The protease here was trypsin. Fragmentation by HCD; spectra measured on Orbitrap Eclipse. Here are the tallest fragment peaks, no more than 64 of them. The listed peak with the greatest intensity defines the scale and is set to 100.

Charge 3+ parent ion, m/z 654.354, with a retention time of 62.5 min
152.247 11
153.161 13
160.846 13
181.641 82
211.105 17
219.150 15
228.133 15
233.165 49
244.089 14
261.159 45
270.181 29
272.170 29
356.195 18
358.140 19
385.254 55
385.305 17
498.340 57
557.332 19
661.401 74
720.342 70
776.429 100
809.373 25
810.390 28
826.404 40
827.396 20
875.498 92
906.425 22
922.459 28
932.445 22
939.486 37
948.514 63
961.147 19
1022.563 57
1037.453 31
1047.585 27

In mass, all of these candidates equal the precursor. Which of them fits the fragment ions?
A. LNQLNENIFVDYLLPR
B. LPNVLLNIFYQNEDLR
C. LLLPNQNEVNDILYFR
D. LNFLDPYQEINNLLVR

Candidate A, LNQLNENIFVDYLLPR. Ion matches (b and y): 11 for A, 0 for B, 0 for C and 1 for D.

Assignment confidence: firm, 99%
Peak assignments: 272.170 y2 +PR, 385.254 y3 +L, 498.340 y4 +L, 661.401 y5 +Y, 776.429 y6 +D, 875.498 y7 +V, 1022.563 y8 +F, 228.133 b2 +LN, 356.195 b3 +Q, 826.404 b7, 939.486 b8 +I, 211.105 b2-NH3, 809.373 b7-NH3, 922.459 b8-NH3, 233.165 int. IF-CO, 261.159 int. IF